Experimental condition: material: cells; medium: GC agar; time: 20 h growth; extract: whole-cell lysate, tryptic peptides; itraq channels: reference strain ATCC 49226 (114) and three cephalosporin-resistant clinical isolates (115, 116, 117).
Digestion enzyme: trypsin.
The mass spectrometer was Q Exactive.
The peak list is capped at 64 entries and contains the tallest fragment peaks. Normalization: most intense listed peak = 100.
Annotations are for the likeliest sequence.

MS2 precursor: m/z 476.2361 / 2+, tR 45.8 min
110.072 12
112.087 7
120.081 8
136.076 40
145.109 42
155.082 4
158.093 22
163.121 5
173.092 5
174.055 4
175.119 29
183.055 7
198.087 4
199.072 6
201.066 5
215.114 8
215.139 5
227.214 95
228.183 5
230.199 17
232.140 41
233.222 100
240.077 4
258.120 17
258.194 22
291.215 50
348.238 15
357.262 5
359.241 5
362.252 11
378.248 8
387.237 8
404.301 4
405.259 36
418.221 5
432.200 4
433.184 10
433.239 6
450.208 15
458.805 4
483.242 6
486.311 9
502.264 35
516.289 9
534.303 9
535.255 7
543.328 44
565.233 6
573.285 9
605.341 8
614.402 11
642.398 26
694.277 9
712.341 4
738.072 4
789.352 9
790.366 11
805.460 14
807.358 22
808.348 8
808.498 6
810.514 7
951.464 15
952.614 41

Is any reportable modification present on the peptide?
Yes. On the peptide: an iTRAQ 4-plex tag on the N-terminus.

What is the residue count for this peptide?
Peptide length = 7 residues.

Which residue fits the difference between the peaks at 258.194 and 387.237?
The residue mass of glutamate (E) is 129.043, which matches the gap of 129.043.

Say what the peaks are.
175.12 = y1, 232.14 = y2, 565.23 = y5, 694.28 = y6, 258.19 = b1, 387.24 = b2, 158.09 = y1-NH3, 215.11 = y2-NH3, 230.20 = a1, 359.24 = a2, 951.46 = parent, 112.09 = imm R-NH3, 145.11 = whole tag

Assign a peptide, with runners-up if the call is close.
#1 (itraq4)-LESMDGR [good]

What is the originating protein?
DUF4375 domain-containing protein (E8M63_05955, A0AAQ1DVV8), residues 30 to 36; number of other genes with the same peptide: 1.

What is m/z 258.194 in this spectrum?
Peak at m/z 258.194, assigned b1: the first residue (L), charge 1+.